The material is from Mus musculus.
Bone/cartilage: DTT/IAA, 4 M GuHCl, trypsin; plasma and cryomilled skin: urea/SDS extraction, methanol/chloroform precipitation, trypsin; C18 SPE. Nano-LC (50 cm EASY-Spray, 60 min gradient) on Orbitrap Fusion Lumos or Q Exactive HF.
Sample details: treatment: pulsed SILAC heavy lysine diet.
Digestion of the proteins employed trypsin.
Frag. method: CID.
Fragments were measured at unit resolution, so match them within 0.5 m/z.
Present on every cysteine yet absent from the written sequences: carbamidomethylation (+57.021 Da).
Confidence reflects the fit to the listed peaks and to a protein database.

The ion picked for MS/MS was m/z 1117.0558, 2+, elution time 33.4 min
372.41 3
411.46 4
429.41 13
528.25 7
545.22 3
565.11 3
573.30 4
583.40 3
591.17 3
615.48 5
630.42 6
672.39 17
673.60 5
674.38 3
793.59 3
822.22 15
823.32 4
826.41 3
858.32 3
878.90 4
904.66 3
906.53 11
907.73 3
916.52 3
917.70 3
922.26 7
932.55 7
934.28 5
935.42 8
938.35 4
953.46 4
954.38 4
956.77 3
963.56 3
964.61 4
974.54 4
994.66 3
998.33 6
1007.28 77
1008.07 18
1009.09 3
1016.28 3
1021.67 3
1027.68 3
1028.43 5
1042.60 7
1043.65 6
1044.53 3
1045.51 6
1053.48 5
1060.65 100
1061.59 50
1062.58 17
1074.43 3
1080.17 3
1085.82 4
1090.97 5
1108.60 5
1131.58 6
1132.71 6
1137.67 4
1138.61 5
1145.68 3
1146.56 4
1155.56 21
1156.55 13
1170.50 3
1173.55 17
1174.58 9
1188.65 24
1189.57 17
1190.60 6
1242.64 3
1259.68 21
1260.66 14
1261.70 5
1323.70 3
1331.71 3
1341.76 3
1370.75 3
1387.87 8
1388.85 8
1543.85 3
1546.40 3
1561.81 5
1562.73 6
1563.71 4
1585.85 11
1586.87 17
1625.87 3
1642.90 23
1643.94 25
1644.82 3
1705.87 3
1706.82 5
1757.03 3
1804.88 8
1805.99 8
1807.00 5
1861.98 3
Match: GYP[+15.9949]GSIGPTGAAGAPGPHGSVGPAGK
Certainty: 70%
Next best: none of these - 30%
Assigned peaks: y5 429.41; y6 528.25; b6-H2O 573.30; y7 615.48; y8 672.39; y19++ 793.59; y20++ 822.22; y10 906.53; y10 iso1 907.73; y11 963.56; b11 974.54; y24++ 1007.28; y12-H2O 1042.60; b12 1045.51; y12 1060.65; y12 iso1 1061.59; y13 1131.58; b14-H2O 1155.56; b14-H2O iso1 1156.55; b14 1173.55; b14 iso1 1174.58; y14 1188.65; y14 iso1 1189.57; y15 1259.68; y15 iso1 1260.66; y17-NH3 1370.75; y17 1387.87; y17 iso1 1388.85; b18-H2O 1543.85; b18 1561.81; b18 iso1 1562.73; y19 1585.85; y20-NH3 1625.87; y20 1642.90; y20 iso1 1643.94; b20 1705.87; b21 1804.88; b21 iso1 1805.99; b22 1861.98